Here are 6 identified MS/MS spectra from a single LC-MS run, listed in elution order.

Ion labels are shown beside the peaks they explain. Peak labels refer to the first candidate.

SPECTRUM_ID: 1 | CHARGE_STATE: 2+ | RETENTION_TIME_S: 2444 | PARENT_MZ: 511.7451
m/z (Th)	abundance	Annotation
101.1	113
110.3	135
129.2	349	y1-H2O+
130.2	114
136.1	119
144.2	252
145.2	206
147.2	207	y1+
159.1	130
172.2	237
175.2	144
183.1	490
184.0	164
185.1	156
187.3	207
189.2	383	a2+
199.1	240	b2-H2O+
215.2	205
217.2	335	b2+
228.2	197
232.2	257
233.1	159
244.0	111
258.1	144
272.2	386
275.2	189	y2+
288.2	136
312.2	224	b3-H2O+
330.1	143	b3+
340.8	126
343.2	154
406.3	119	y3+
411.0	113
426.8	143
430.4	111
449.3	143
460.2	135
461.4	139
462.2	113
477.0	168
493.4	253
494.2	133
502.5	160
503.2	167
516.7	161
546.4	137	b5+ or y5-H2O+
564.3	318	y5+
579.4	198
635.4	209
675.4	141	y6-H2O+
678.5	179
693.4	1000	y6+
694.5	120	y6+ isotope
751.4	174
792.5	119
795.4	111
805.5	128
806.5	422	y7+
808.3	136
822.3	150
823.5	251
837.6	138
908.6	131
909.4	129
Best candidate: DTLESAMQK
How sure: confident, 99%
Next best: -

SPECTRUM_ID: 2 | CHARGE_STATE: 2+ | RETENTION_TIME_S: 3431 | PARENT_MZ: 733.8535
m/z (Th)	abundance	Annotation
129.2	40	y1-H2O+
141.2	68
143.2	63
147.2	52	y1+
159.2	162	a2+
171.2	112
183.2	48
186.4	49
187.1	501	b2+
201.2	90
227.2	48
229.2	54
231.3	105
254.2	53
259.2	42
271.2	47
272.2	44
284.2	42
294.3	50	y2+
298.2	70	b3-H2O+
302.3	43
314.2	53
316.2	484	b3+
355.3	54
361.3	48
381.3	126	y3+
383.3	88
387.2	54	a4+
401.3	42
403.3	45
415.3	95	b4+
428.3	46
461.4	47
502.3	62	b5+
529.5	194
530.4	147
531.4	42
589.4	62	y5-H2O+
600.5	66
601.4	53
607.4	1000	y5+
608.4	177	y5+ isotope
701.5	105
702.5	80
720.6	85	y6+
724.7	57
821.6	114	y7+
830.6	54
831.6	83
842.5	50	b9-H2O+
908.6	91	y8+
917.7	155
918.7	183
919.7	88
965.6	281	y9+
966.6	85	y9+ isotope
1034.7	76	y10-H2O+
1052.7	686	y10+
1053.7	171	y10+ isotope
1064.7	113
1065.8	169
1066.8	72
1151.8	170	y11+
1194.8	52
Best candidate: GEEVSGSTIPESFK
How sure: confident, 99%
Next best: -

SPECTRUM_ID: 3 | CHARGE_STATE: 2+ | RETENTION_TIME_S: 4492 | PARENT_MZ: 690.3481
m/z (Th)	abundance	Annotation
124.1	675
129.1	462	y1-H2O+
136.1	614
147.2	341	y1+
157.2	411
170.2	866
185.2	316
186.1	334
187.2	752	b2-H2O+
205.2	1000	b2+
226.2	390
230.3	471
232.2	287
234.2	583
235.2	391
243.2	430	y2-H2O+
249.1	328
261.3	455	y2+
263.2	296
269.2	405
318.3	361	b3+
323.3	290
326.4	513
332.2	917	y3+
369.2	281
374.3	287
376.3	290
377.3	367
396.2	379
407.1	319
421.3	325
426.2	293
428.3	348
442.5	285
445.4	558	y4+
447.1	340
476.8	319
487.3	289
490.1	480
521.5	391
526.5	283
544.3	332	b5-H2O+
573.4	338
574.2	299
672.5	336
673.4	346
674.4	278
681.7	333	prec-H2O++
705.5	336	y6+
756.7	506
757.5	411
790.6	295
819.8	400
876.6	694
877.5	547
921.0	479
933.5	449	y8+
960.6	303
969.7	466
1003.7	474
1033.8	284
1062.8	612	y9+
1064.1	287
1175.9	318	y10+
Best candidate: GM(ox)IEDLM(ox)LLANK
How sure: confident, 99%
Next best: -

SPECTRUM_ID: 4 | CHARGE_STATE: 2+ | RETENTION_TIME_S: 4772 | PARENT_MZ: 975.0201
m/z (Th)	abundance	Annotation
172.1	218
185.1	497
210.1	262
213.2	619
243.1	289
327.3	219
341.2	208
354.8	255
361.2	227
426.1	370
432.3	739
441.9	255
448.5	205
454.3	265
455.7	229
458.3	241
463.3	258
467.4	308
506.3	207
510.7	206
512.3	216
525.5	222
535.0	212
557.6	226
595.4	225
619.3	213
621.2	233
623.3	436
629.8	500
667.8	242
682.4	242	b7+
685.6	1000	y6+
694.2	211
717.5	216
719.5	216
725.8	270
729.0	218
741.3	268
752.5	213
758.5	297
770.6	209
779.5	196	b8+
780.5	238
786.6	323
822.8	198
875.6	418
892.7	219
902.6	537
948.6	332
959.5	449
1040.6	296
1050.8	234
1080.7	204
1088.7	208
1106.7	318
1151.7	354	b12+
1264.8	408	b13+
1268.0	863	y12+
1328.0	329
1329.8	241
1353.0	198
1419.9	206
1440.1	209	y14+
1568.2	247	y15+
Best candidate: LPGNQATPDSGLIPQLEAK
How sure: probable, 90%
Next best: -

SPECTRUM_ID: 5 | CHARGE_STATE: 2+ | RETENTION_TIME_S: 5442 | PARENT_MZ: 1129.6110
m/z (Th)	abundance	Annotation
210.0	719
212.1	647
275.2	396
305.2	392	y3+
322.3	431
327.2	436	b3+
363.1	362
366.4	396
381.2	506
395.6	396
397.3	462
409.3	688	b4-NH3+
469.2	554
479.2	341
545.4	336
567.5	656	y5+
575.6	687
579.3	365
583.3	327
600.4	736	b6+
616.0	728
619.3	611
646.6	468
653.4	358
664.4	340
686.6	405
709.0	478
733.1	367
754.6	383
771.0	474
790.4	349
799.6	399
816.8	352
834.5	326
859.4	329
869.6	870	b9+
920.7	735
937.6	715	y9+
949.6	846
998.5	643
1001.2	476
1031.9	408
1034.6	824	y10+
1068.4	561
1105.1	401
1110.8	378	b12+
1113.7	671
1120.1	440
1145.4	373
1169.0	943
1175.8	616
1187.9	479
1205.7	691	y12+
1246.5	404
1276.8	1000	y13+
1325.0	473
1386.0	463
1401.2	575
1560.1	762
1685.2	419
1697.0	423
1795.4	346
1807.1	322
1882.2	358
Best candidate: IVNVSSVVALAGNPGQANYVASK
How sure: confident, 99%
Next best: -

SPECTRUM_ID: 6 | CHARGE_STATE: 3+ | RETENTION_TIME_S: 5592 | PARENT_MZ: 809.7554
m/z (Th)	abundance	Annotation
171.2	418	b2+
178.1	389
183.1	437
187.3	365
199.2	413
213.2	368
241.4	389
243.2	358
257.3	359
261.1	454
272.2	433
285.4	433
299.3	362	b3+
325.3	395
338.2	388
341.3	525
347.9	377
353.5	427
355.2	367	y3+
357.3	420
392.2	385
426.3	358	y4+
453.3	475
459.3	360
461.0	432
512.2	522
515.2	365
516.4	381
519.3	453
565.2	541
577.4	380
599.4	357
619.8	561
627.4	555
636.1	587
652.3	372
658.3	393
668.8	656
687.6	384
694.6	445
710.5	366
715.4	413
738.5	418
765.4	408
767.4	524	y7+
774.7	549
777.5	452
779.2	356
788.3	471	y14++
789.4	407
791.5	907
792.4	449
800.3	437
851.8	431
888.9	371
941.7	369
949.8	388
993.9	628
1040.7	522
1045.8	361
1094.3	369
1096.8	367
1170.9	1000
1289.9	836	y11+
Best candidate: GLQAAGQVQTLAEYETVLEAAHK
How sure: probable, 90%
Next best: -

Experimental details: Organism of origin: Deinococcus radiodurans R1 = ATCC 13939 = DSM 20539. The study searches for proteins in Deinococcus radiodurans that preferentially bind RNA carrying the oxidative lesion 8-oxoG. Whole-cell lysates were pulled down with biotinylated RNA oligonucleotides carrying 8-oxoG or unmodified guanine, and the bound proteins were identified by LC-MS/MS and compared between the two baits. Experimental condition: strain: R1 (ATCC 13939); material: whole-cell lysate; genotype: wild type; treatment: 8-oxoG-modified RNA bait; medium: TGY; time: harvested at OD600 0.8; extract: RNA affinity pull-down eluate. Digestion of the proteins employed trypsin. Acquired with HCD fragmentation. MS2 resolution: low (0.5 m/z tolerance).